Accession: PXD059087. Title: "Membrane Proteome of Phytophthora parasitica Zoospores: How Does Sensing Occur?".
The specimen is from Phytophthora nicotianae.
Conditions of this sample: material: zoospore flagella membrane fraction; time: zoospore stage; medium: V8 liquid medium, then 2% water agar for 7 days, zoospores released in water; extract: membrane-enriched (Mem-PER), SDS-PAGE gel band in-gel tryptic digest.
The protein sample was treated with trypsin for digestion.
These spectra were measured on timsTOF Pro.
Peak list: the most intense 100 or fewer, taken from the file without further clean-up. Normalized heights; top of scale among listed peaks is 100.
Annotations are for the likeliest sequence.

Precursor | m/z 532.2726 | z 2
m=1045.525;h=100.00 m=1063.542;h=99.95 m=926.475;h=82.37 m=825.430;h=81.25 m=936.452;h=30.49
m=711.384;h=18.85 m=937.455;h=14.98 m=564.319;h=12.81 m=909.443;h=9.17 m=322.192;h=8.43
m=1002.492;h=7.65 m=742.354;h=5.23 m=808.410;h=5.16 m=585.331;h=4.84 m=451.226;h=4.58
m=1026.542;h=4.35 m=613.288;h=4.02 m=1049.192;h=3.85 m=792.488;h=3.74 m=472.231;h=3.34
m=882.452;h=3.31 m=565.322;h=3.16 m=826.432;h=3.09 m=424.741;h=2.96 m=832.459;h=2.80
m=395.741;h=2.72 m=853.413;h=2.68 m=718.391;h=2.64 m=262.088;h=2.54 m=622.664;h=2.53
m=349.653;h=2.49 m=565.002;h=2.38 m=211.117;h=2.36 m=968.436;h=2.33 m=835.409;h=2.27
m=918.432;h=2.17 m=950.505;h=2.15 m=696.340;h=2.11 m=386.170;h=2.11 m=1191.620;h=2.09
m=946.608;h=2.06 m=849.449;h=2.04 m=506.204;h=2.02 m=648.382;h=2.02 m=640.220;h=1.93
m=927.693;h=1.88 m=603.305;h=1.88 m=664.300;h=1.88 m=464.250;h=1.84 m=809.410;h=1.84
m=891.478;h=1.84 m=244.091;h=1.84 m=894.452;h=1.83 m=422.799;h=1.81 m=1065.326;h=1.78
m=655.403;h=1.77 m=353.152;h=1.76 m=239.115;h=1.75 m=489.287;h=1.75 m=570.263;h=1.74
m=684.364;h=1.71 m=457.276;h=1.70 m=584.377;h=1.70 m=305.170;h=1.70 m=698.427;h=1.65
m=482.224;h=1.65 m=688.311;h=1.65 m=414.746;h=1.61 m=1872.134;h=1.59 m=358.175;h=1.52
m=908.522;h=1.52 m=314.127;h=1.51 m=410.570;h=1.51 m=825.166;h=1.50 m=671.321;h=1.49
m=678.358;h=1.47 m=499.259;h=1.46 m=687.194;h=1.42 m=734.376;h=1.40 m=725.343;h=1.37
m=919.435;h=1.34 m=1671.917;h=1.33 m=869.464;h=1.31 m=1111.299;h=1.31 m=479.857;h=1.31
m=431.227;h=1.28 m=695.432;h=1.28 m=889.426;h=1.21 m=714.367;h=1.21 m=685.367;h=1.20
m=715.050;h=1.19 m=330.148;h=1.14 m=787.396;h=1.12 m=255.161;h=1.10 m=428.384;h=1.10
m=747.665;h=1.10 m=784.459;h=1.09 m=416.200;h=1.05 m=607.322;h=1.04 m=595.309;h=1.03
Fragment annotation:
ion	m/z
y2 +FR	322.192
y3 +E	451.226
y4 +I	564.319
y5 +F	711.384
y6 +N	825.430
y7 +T	926.475
b2 +HT	239.115
b3 +N	353.152
b6 +FIE	742.354
b7 +F	889.426
y6-NH3	808.410
y7-NH3	909.443
b4-H2O	482.224
b5-H2O	595.309
a2	211.117
p	1063.542
y4 M+1	565.322
y6-NH3 M+1	809.410
y6 M+1	826.432
Putative IDs:
1) HTNFIEFR, 99%
Modifications: none; Chemical formula: C49H70N14O13; Monoisotopic mass: 1062.5247 Da; Precursor error: +5.6 ppm; Share of listed intensity explained: 53%; Cleavages seen: 7 of 7; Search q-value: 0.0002; Protein: AP complex subunit sigma (AM587_10003821, W2KM23); Residues: 60-67; Taxon: Phytophthora nicotianae; Neutral mass: 1062.531 Da; Order taken from the database: none